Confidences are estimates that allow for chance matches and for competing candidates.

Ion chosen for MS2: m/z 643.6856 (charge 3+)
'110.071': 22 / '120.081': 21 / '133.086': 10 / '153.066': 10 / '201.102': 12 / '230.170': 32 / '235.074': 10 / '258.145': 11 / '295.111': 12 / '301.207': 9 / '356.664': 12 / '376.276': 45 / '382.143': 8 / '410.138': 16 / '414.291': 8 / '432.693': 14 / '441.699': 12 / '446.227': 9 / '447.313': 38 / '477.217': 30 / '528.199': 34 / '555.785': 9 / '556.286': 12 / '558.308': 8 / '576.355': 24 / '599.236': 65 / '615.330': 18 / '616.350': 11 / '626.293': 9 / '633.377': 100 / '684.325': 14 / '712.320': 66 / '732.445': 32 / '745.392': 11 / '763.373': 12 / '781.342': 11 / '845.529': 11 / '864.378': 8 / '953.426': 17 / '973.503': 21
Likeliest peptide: [TMT6plex]-C[Trioxidation]M[Oxidation]ALSTAILVGEAK[TMT6plex]
Conf.: probable
Also possible: none in contention
Mods: a TMT 6/10/11-plex tag on the N-terminus, trioxidation on C1, oxidation on M2 and a TMT 6/10/11-plex tag on K14
Calculated monoisotopic mass: 1928.0364 Da
Intensity explained: 60%
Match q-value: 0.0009
From protein: Methylmalonate-semialdehyde/malonate-semialdehyde dehydrogenase [acylating], mitochondrial (Aldh6a1, Q9EQ20)
Protein positions: 317-330
Protein's organism: Mus musculus
Measured neutral mass: 1928.035 Da
Residues whose order the peaks leave open: C1-M2, S5-I8
What each peak is: 230.170: whole tag | 376.276: y_1 | 447.313: y_2 | 528.199: b_2 | 576.355: y_3 | 599.236: b_3 | 616.350: y_4-NH3 | 633.377: y_4 | 684.325: a_4 | 712.320: b_4 | 732.445: y_5 | 781.342: b_5-H2O | 845.529: y_6 | 953.426: b_7-H2O

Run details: Sample origin: Mus musculus. Sample conditions: strain: C57BL/6J; material: quadriceps muscle; extract: TiO2 phosphopeptide enrichment (acetyl-lysine flow-through); sex: male; mixed groups: young, aged, aged + Corylin, pooled reference. Digest: trypsin. Data were collected on Orbitrap Fusion Lumos.